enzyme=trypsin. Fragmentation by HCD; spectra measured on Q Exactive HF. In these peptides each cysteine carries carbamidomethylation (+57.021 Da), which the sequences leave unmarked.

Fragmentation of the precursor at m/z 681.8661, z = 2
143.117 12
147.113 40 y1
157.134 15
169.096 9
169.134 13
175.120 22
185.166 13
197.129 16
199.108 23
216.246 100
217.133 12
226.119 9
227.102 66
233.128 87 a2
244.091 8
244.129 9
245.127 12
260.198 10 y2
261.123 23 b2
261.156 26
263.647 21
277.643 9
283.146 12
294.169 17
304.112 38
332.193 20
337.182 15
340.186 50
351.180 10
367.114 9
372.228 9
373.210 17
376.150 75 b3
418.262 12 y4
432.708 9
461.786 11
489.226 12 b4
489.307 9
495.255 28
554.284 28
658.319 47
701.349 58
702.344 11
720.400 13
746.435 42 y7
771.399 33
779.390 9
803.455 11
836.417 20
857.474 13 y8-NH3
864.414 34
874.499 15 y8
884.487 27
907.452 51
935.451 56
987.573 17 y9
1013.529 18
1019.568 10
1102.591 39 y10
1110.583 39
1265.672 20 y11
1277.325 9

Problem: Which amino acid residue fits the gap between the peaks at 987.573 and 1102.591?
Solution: Difference 115.018, in line with aspartate (D) (residue mass 115.027).

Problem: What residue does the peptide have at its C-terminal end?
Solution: The residue is lysine (K).

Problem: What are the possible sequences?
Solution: PYDLQSLQSALK (confident)

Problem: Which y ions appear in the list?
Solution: y1, y2, y4, y7, y8, y9, y10 and y11.

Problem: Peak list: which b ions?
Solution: b2, b3 and b4.